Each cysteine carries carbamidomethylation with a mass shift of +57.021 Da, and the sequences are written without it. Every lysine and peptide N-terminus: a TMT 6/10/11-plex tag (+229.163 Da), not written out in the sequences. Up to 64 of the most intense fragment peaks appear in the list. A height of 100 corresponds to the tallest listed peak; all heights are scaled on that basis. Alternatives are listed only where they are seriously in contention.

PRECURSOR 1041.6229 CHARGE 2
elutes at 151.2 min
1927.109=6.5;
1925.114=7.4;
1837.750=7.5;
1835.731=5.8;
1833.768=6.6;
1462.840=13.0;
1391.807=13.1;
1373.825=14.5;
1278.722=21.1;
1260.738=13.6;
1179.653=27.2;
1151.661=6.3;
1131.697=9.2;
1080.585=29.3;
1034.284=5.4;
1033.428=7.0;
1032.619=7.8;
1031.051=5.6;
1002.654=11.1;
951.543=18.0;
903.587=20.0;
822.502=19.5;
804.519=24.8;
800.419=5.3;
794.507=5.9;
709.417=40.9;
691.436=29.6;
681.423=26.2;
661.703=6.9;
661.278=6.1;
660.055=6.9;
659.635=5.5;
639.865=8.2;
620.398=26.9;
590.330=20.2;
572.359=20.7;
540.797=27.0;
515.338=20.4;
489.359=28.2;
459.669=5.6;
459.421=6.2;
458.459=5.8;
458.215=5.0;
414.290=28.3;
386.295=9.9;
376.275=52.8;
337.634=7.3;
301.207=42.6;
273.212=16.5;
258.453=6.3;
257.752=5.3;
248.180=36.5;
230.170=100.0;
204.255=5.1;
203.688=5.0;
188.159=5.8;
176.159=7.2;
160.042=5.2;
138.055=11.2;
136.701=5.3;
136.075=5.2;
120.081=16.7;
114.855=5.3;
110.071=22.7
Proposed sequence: ALTGHLEEVVLAMLK (near certain, 99%)
Molecular formula: C89[13C]8H166N20[15N]2O25S | Theoretical neutral mass: 2081.2324 Da | Error: -0.6 ppm | Matched intensity: 77% | Bonds covered: 14 of 14 | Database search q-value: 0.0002 | Protein's organism: Mus musculus | Order not shown by the fragments: none
Fragment assignments:
1927.109=6.5 "unknown";
1925.114=7.4 "unknown";
1837.750=7.5 "unknown";
1835.731=5.8 "unknown";
1833.768=6.6 "unknown";
1462.840=13.0 "b12";
1391.807=13.1 "b11";
1373.825=14.5 "y10";
1278.722=21.1 "b10";
1260.738=13.6 "y9";
1179.653=27.2 "b9";
1151.661=6.3 "a9";
1131.697=9.2 "y8";
1080.585=29.3 "b8";
1034.284=5.4 "unknown";
1033.428=7.0 "unknown";
1032.619=7.8 "prec-H2O++";
1031.051=5.6 "unknown";
1002.654=11.1 "y7";
951.543=18.0 "b7";
903.587=20.0 "y6";
822.502=19.5 "b6";
804.519=24.8 "y5";
800.419=5.3 "unknown";
794.507=5.9 "a6";
709.417=40.9 "b5";
691.436=29.6 "y4";
681.423=26.2 "a5";
661.703=6.9 "unknown";
661.278=6.1 "unknown";
660.055=6.9 "unknown";
659.635=5.5 "unknown";
639.865=8.2 "b10++";
620.398=26.9 "y3";
590.330=20.2 "b9++";
572.359=20.7 "b4";
540.797=27.0 "b8++";
515.338=20.4 "b3";
489.359=28.2 "y2";
459.669=5.6 "unknown";
459.421=6.2 "unknown";
458.459=5.8 "unknown";
458.215=5.0 "unknown";
414.290=28.3 "b2";
386.295=9.9 "a2";
376.275=52.8 "y1";
337.634=7.3 "unknown";
301.207=42.6 "b1";
273.212=16.5 "a1";
258.453=6.3 "unknown";
257.752=5.3 "unknown";
248.180=36.5 "unknown";
230.170=100.0 "whole tag";
204.255=5.1 "unknown";
203.688=5.0 "unknown";
188.159=5.8 "unknown";
176.159=7.2 "unknown";
160.042=5.2 "unknown";
138.055=11.2 "unknown";
136.701=5.3 "unknown";
136.075=5.2 "unknown";
120.081=16.7 "unknown";
114.855=5.3 "unknown";
110.071=22.7 "immonium H"

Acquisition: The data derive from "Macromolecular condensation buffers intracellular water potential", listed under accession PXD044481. Sampled organism(s): Mus musculus. Peptides were generated by digestion with trypsin. Recorded with HCD fragmentation (instrument: Q Exactive).